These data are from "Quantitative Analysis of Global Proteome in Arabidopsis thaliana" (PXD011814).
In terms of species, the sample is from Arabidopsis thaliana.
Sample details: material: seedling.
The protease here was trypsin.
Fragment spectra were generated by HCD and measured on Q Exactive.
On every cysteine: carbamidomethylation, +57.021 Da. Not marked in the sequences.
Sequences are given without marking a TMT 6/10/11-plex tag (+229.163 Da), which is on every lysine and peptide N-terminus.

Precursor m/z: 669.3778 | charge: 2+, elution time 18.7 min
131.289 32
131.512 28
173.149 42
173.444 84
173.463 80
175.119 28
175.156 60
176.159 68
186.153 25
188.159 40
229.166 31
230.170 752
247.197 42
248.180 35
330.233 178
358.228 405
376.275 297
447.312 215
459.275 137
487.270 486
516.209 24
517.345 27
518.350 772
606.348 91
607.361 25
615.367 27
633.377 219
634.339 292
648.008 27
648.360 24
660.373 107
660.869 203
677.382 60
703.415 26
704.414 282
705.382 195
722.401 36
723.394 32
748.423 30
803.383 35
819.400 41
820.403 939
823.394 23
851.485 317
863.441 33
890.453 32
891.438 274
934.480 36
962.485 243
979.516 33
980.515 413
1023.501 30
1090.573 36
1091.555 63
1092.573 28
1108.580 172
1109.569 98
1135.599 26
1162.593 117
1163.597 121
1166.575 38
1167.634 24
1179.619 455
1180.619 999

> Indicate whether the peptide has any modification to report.
No modifications to list.

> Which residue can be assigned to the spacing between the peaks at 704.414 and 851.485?
Subtraction gives 147.071, which matches the residue mass of phenylalanine (F) (147.068).

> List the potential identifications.
QEFADAAK (confidence 99%)

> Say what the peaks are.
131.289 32 unknown
131.512 28 unknown
173.149 42 unknown
173.444 84 unknown
173.463 80 unknown
175.119 28 unknown
175.156 60 unknown
176.159 68 unknown
186.153 25 unknown
188.159 40 unknown
229.166 31 unknown
230.170 752 cleaved tag
247.197 42 unknown
248.180 35 unknown
330.233 178 a1
358.228 405 b1
376.275 297 y1
447.312 215 y2
459.275 137 a2
487.270 486 b2
516.209 24 unknown
517.345 27 unknown
518.350 772 y3
606.348 91 a3
607.361 25 unknown
615.367 27 y4-H2O
633.377 219 y4
634.339 292 b3
648.008 27 unknown
648.360 24 unknown
660.373 107 precursor-H2O^2+
660.869 203 precursor-NH3^2+
677.382 60 a4
703.415 26 unknown
704.414 282 y5
705.382 195 b4
722.401 36 unknown
723.394 32 unknown
748.423 30 unknown
803.383 35 b5-NH3
819.400 41 unknown
820.403 939 b5
823.394 23 unknown
851.485 317 y6
863.441 33 a6
890.453 32 unknown
891.438 274 b6
934.480 36 a7
962.485 243 b7
979.516 33 unknown
980.515 413 y7
1023.501 30 unknown
1090.573 36 unknown
1091.555 63 unknown
1092.573 28 unknown
1108.580 172 unknown
1109.569 98 unknown
1135.599 26 unknown
1162.593 117 unknown
1163.597 121 unknown
1166.575 38 unknown
1167.634 24 unknown
1179.619 455 unknown
1180.619 999 unknown

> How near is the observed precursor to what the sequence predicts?
Using the theoretical m/z of 669.3769, one obtains an error of +1.3 ppm.

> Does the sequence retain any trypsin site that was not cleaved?
Missed sites: 0.

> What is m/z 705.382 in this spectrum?
At m/z 705.382: b4, corresponding to the first 4 residues (QEFA), charge 1+.